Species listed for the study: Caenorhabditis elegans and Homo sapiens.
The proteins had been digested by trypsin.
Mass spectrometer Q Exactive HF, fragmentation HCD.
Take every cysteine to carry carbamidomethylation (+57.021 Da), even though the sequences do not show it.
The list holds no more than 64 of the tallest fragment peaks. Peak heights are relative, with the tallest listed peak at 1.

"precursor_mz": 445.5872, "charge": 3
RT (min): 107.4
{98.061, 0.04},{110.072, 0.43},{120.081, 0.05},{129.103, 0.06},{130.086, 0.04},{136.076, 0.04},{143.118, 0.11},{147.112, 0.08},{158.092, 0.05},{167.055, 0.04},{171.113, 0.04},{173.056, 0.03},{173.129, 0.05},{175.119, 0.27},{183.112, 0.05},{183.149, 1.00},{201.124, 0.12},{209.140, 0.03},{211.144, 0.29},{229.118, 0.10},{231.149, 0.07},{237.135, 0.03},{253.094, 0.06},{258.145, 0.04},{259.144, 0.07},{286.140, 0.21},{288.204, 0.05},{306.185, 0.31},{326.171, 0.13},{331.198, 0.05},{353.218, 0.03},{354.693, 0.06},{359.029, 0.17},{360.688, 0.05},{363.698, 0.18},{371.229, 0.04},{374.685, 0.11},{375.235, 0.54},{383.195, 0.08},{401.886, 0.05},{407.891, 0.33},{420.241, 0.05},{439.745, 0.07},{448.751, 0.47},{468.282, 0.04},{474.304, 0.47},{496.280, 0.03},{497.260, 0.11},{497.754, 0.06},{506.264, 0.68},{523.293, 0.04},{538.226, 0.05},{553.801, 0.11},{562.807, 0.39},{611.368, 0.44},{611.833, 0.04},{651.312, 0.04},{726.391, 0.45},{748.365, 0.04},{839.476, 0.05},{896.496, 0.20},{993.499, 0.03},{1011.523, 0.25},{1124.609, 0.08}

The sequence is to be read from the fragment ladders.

The precursor, m/z 445.5872 with charge state 3+, has neutral mass 1333.740 Da.

Reading from the C-terminal end, the y series starts at water plus a proton (19.018):
y1 175.119: +156.101 = R
y2 288.204: +113.085 = L/I
y3 375.235: +87.031 = S
y4 474.304: +99.069 = V
y5 611.368: +137.064 = H
y6 726.391: +115.023 = D
y7 839.476: +113.085 = L/I
y8 896.496: +57.020 = G
y9 1011.523: +115.027 = D
y10 1124.609: +113.086 = L/I
Between the last y ion and the whole peptide (MH+): 210.14 = perhaps L/I + P (order unknown)

Reading the b ions from the N-terminus, with a proton (1.007) as the start:
b2 211.144: +210.137 = perhaps L/I + P (order unknown)
b 496.280: +285.136 = perhaps E + R, or V + W (order unknown)

Reading, N- to C-terminus: <gap 210.137>LDGLDHVSLR (unresolved stretches are given as masses). I and L are not distinguished.

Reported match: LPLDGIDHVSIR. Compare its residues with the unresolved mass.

- LP: calculated 210.137, observed 210.137
Peptide mass: 1333.735 Da (calculated).

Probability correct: 99%
Matched peaks: y1 175.119, y2 288.204, y3 375.235, y4 474.304, y5 611.368, y5++ 306.185, y6 726.391, y6++ 363.698, y7 839.476, y7++ 420.241, y8 896.496, y8++ 448.751, y9 1011.523, y9++ 506.264, y10 1124.609, y10++ 562.807, y11+++ 407.891, b2 211.144, b5 496.280, y1-NH3 158.092, y6-H2O++ 354.693, y8-H2O++ 439.745, y9-H2O++ 497.260, y9-NH3++ 497.754, y10-H2O++ 553.801, a2 183.149, a5 468.282, int(GI-CO) 143.118, int(GI) 171.113, int(DG) 173.056, int(SI-CO) 173.129, int(SI-H2O) 183.112, int(SI) 201.124, int(HV-CO) 209.140, int(LD) 229.118, int(HV) 237.135, int(DH) 253.094, int(LDG) 286.140, int(PLD) 326.171, int(PLDG) 383.195, imm. H 110.072